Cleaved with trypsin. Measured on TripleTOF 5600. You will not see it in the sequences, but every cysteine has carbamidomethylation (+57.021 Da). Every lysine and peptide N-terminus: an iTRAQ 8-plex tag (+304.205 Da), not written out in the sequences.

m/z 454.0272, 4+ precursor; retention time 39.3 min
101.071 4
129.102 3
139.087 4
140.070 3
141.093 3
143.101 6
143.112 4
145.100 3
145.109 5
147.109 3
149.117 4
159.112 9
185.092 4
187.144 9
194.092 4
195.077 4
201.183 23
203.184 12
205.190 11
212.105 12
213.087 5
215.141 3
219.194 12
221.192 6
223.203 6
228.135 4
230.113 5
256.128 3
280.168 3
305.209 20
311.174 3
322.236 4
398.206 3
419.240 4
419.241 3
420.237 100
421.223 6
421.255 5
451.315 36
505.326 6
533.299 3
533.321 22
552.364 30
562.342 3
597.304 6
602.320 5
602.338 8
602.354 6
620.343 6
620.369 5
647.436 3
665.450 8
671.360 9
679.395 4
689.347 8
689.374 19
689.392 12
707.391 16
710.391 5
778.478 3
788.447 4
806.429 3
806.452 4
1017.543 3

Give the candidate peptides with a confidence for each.
DLSSVQTLLTK
Estimated probability: 99%

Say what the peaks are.
immonium Q (101.071), internal-VQ (228.135), internal-QT (230.113), tag ion (305.209), b1 (420.237), y1 (451.315), a2 (505.326), b2 (533.321), y2 (552.364), b3-H2O (602.338), b3 (620.343), y3-H2O (647.436), y3 (665.450), b4-H2O (689.374), b4 (707.391), b5-H2O (788.447), b5 (806.452), b7-H2O (1017.543)

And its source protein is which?
Spectrin alpha, non-erythrocytic 1 (SPTAN1, A0ABI8AFI9), residues 2012 to 2022.

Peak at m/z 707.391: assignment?
What appears at m/z 707.391 is b4, namely the first 4 residues (DLSS), charge 1+.

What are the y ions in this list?
y1, y2 and y3.

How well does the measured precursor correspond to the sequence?
The calculated m/z is 454.0277, so the error is -1.2 ppm.